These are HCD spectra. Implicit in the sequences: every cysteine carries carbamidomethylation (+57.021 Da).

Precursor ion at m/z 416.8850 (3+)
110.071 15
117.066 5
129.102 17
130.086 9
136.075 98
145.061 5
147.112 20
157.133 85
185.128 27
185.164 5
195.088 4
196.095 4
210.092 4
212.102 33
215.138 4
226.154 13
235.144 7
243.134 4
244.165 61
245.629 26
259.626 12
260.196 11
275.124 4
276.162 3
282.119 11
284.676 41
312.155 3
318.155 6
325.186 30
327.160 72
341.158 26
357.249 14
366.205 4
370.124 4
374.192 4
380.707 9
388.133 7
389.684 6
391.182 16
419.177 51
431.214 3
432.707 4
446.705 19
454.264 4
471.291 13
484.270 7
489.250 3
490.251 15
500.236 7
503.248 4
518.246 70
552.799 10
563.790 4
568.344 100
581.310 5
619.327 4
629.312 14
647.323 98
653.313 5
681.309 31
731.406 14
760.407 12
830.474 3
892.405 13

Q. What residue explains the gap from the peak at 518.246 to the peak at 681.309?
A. Between the peaks lies a gap of 163.063, matching tyrosine (Y), for which the residue mass is 163.063.

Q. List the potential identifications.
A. SGHHVYPNLPK
Match confidence: 99%
Runners-up: none found

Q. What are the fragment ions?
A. 110.071 (imm. H) | 117.066 (a2) | 129.102 (y1-H2O) | 130.086 (y1-NH3) | 136.075 (imm. Y) | 145.061 (b2) | 147.112 (y1) | 195.088 (internal GH) | 210.092 (b4²⁺) | 212.102 (internal PN) | 226.154 (y2-H2O) | 244.165 (y2) | 259.626 (b5²⁺) | 275.124 (internal HH) | 276.162 (y5-NH3²⁺) | 282.119 (b3) | 284.676 (y5²⁺) | 325.186 (internal PNL) | 341.158 (b6²⁺) | 357.249 (y3) | 366.205 (y6²⁺) | 374.192 (internal HHV) | 389.684 (b7²⁺) | 391.182 (a4) | 419.177 (b4) | 431.214 (internal GHHV) | 446.705 (b8²⁺) | 454.264 (y4-NH3) | 471.291 (y4) | 484.270 (y8²⁺) | 490.251 (a5) | 500.236 (b5-H2O) | 503.248 (b9²⁺) | 518.246 (b5) | 552.799 (y9²⁺) | 568.344 (y5) | 581.310 (y10²⁺) | 653.313 (a6) | 681.309 (b6) | 731.406 (y6) | 830.474 (y7) | 892.405 (b8)

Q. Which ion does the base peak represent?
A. The peak at m/z 568.344 belongs to y5, i.e. the last 5 residues (PNLPK), charge 1+.